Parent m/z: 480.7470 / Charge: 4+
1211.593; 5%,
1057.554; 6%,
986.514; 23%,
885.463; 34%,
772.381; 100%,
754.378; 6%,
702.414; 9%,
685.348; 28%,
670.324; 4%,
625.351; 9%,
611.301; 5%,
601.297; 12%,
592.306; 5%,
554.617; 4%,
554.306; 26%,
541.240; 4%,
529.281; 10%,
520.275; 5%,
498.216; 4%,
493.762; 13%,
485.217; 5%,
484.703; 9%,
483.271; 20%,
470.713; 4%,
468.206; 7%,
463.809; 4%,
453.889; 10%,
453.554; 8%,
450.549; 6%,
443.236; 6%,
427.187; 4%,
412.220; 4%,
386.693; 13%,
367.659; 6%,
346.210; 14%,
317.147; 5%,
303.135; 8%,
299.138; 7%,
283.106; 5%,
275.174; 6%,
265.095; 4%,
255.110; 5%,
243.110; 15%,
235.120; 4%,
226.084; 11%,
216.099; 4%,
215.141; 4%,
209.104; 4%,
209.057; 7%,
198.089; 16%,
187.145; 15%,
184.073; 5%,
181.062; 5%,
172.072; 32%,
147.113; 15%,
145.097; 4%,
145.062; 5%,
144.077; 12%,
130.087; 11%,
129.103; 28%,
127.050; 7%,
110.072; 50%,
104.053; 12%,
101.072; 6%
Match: KMPGHMGNEHVTIQNVK
Confidence in the match: probable, 90%
Other candidates: none
PTMs: none | Formula: C81H134N26O24S2 | Calculated mass: 1918.9506 Da | Matched intensity: 22% | Bonds covered: 4 of 16 | Protein match: Large ribosomal subunit protein uL3m (MRPL9, P31334) | Taxon: Saccharomyces cerevisiae | Measured neutral mass: 1918.959 Da | Order not shown by the fragments: K1-H5, M6-N8, E9-V11, T12-V16
Peak assignments:
- 101.07: imm Q
- 104.05: imm M
- 110.07: imm H
- 129.10: y1-H2O+
- 130.09: y1-NH3+
- 147.11: y1+
- 427.19: b8++
- 685.35: y12++
- 702.41: y6+

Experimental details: In terms of species, the sample is from Saccharomyces cerevisiae. Sample details: material: mitochondria; genotype: wild type; method: Orbitrap Exploris 480, DDA positive mode. The digesting enzyme was trypsin. Fragmentation by HCD.